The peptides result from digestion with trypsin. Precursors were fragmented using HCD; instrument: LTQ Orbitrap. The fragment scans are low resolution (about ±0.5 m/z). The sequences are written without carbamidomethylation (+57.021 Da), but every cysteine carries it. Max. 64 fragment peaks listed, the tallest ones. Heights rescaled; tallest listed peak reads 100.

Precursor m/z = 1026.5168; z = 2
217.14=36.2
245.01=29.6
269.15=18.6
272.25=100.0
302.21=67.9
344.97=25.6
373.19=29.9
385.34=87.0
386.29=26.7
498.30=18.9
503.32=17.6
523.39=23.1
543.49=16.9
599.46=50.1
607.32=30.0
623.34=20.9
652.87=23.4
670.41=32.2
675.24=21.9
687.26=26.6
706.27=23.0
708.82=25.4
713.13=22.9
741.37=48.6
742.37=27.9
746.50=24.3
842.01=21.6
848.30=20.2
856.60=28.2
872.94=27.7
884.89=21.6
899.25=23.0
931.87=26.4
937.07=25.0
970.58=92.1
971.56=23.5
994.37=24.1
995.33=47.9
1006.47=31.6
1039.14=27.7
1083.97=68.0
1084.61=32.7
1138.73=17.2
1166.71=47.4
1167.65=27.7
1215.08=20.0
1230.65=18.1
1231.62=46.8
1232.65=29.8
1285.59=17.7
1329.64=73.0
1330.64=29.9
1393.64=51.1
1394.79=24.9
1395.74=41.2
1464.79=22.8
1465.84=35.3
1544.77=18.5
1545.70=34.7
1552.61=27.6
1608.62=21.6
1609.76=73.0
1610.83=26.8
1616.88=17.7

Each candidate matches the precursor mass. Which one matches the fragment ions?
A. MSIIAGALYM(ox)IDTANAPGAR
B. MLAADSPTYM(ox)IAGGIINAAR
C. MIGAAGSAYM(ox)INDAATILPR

Option C.

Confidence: secure
Interpreted peaks: {"a2": 217.14, "y2": 272.25, "b3": 302.21, "b4": 373.19, "y3": 385.34, "y3 13C": 386.29, "y4": 498.30, "y5": 599.46, "y6": 670.41, "y7": 741.37, "y7 13C": 742.37, "y8": 856.60, "y9": 970.58, "y9 13C": 971.56, "y11": 1230.65, "y12": 1393.64, "y12 13C": 1394.79, "y13": 1464.79}